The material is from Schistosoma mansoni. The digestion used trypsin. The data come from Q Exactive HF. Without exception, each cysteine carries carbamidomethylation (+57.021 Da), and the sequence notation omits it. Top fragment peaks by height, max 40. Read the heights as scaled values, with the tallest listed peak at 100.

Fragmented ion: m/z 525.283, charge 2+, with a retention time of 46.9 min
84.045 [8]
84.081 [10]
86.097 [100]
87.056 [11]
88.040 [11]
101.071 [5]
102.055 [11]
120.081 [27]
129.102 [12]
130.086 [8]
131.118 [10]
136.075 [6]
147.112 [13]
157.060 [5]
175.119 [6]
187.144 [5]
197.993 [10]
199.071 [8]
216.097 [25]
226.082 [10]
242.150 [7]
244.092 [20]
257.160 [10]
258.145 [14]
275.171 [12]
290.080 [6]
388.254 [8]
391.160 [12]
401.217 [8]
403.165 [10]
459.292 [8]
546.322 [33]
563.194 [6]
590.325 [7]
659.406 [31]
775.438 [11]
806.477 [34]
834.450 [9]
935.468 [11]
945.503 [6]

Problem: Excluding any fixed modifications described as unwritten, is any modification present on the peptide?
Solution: None to report.

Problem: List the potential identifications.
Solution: NEFLSAIQK - very high, 99%

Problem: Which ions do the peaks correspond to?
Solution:
84.045  E-H2O immonium
84.081  K-NH3 immonium
86.097  L/I immonium
87.056  a_1
101.071  Q immonium
102.055  E immonium
120.081  F immonium
129.102  y_1-H2O
130.086  y_1-NH3
147.112  y_1
216.097  a_2
226.082  b_2-H2O
242.150  int. IQ
244.092  b_2
257.160  y_2-H2O
258.145  y_2-NH3
275.171  y_2
388.254  y_3
391.160  b_3
459.292  y_4
546.322  y_5
659.406  y_6
806.477  y_7

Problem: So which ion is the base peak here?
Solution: m/z 86.097 is due to L/I immonium, that is, the immonium ion of leucine or isoleucine.

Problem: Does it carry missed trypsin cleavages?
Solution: Missed sites: 0.

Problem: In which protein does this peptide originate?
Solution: Malate dehydrogenase (G4V7Z7), residues 221 to 229.

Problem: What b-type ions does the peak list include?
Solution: b2 and b3.